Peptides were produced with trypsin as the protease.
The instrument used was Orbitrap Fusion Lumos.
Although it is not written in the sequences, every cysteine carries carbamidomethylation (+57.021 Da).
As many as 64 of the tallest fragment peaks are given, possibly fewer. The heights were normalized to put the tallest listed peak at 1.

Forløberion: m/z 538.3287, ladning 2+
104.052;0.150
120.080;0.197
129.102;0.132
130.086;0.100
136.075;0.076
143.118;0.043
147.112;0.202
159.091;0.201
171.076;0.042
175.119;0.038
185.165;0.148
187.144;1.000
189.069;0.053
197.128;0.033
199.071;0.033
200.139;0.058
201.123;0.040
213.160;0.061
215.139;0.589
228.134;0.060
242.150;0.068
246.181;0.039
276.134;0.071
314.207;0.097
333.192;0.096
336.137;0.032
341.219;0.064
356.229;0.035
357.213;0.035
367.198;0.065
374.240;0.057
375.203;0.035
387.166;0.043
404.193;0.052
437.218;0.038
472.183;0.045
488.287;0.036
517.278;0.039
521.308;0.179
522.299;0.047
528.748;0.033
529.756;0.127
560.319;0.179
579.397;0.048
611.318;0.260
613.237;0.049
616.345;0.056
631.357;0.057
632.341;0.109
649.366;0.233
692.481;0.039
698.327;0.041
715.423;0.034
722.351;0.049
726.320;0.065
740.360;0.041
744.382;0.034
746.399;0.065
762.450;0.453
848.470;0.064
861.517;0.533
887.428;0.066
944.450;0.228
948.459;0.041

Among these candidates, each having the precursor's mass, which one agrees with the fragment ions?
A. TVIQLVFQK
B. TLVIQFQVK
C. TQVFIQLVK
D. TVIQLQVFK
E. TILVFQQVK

B
The b and y ion matches total 5 for A, 9 for B, 3 for C, 5 for D and 6 for E.

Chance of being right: 0.99
What each peak is:
120.080  imm F
129.102  y1-H2O
130.086  y1-NH3
147.112  y1
185.165  internal LV-CO
187.144  a2
197.128  b2-H2O
200.139  internal QV-CO
213.160  internal LV
215.139  b2
228.134  internal QV
242.150  internal IQ
246.181  y2
276.134  internal QF
314.207  b3
341.219  internal VIQ
356.229  y3-H2O
357.213  y3-NH3
374.240  y3
375.203  internal FQV
404.193  internal QFQ
488.287  internal VIQF
517.278  internal IQFQ
521.308  y4
632.341  y5-NH3
649.366  y5
762.450  y6
861.517  y7
Further peaks fit a co-eluting peptide: MGFEPFGYK (2+), giving b2 189.069, b3 336.137, y3 367.198, y5 611.318, y6 740.360, y7 887.428, y8 944.450